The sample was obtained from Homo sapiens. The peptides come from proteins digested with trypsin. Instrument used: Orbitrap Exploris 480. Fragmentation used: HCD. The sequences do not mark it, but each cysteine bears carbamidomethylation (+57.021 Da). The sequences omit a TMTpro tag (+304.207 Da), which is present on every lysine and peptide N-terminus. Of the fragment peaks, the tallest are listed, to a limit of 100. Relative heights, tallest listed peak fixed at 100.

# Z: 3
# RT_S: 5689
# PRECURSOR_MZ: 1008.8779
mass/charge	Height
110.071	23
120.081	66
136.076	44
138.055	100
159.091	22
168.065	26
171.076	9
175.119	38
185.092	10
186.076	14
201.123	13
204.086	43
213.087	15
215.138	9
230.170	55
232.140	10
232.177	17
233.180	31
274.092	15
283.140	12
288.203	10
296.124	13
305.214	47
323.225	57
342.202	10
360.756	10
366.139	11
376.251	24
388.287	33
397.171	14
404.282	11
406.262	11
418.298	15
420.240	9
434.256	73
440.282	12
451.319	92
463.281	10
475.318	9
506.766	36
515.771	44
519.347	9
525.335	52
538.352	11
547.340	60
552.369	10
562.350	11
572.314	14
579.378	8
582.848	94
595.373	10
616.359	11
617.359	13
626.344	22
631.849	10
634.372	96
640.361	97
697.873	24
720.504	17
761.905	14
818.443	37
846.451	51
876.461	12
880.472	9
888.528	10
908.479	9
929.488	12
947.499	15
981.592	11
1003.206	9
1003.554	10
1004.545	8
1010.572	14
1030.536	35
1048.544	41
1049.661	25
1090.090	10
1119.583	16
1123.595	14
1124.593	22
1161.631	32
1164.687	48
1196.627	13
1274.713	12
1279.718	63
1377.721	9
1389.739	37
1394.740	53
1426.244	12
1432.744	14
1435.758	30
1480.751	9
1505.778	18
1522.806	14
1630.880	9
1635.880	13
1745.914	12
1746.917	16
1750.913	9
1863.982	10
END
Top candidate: EISPDTTLLDLQN[Deamidated]N[Deamidated]DISELRK (0.99)
Calculated mass: 3023.6160 Da | Explained intensity: 54% | Source protein: Biglycan (BGN, P21810) | Location: 87-107 | Organism: Homo sapiens
Explained peaks: 185.092: internal SP | 201.123: internal IS | 213.087: internal PD | 215.138: internal TL | 305.214: whole tag | 342.202: internal LLD | 360.756: y3^2 | 406.262: a1 | 434.256: b1 | 451.319: y1 | 519.347: a2 | 525.335: y6^2 | 547.340: b2 | 582.848: y7^2 | 616.359: b3-H2O | 631.849: y8-NH3^2 | 634.372: b3 | 640.361: y8^2 | 697.873: y9^2 | 720.504: y3 | 761.905: y10^2 | 818.443: y11^2 | 846.451: b5 | 929.488: b6-H2O | 947.499: b6 | 1003.206: precursor-NH3^3 | 1030.536: b7-H2O | 1048.544: b7 | 1049.661: y6 | 1090.090: y16^2 | 1161.631: b8 | 1164.687: y7 | 1274.713: b9 | 1279.718: y8 | 1377.721: y9-NH3 | 1389.739: b10 | 1394.740: y9 | 1505.778: y10-NH3 | 1522.806: y10 | 1630.880: b12 | 1635.880: y11 | 1745.914: b13 | 1746.917: b13 iso1 | 1750.913: y12 | 1863.982: y13